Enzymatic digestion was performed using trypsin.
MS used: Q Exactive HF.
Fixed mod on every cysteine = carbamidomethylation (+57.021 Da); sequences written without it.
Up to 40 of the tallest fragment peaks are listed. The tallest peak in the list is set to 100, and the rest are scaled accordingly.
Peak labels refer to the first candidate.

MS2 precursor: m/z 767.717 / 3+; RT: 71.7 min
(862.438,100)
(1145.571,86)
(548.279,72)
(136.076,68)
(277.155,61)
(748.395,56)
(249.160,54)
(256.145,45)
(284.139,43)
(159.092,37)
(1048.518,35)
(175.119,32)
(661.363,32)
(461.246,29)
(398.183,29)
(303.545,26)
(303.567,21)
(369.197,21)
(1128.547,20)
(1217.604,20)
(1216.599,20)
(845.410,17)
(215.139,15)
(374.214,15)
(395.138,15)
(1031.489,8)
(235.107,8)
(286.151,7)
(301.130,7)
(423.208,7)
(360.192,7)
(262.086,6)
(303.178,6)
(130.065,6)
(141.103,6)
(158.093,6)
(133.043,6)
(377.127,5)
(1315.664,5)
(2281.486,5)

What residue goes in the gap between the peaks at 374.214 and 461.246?
Observed difference: 87.032. Matching residue: serine (S). Residue mass: 87.032.

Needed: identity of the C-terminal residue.
It is arginine (R).

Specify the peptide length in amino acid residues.
20 residues long.

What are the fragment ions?
133.043 [immonium C(cam)], 136.076 [immonium Y], 158.093 [y1-NH3], 159.092 [immonium W], 175.119 [y1], 215.139 [internal IT], 235.107 [internal SF], 249.160 [a2], 256.145 [internal PW-CO], 262.086 [internal TC], 277.155 [b2], 284.139 [internal PW], 286.151 [y2-NH3], 301.130 [internal WN], 303.178 [y2], 374.214 [y3], 377.127 [internal CSF-H2O], 395.138 [internal CSF], 398.183 [internal PWN], 423.208 [y8-NH3^2], 461.246 [y4], 548.279 [y5], 661.363 [y6], 748.395 [y7], 845.410 [y8-NH3], 862.438 [y8], 1031.489 [y9-NH3], 1048.518 [y9], 1128.547 [y10-NH3], 1145.571 [y10], 1216.599 [y11], 1217.604 [y11 iso1], 1315.664 [y12]

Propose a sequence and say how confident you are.
LYITTCSFVAPWNSLSSAQR
ID confidence: 99%

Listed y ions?
y1, y2, y3, y4, y5, y6, y7, y8, y9, y10, y11 and y12.